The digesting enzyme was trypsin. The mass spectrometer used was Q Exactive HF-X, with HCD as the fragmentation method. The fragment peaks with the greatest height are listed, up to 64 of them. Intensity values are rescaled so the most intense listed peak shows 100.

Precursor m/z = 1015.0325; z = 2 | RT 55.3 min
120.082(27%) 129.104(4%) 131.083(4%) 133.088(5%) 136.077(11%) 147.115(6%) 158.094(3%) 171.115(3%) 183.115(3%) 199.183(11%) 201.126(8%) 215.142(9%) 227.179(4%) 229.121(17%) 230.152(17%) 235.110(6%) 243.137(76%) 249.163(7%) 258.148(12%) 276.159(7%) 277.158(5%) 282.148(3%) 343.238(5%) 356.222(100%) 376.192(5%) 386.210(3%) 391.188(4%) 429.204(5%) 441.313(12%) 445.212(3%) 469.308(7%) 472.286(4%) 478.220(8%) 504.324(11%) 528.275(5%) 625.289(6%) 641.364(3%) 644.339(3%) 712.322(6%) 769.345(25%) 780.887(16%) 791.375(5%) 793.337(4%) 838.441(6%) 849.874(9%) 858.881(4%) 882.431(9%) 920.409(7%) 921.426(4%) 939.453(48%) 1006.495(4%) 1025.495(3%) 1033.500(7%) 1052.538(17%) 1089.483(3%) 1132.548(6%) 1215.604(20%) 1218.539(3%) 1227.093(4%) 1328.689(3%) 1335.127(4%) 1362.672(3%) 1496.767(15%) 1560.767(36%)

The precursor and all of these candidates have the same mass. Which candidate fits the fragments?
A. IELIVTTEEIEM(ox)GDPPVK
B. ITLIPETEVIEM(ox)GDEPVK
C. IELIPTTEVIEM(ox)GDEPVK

Pick C, IELIPTTEVIEM(ox)GDEPVK.

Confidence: good, 90%
Fragment matches: {"147.115": "y1", "343.238": "y3", "472.286": "y4", "644.339": "y6", "791.375": "y7", "920.409": "y8", "1033.500": "y9", "1362.672": "y12", "1560.767": "y14", "780.887": "y14²⁺", "243.137": "b2", "356.222": "b3", "469.308": "b4", "129.104": "y1-H2O", "1496.767": "y14-CH4SO", "215.142": "a2", "441.313": "a4", "199.183": "int(LI-CO)", "201.126": "int(EV-CO)", "227.179": "int(LI)", "229.121": "int(EV)", "429.204": "int(PTTE)", "528.275": "int(PTTEV)"}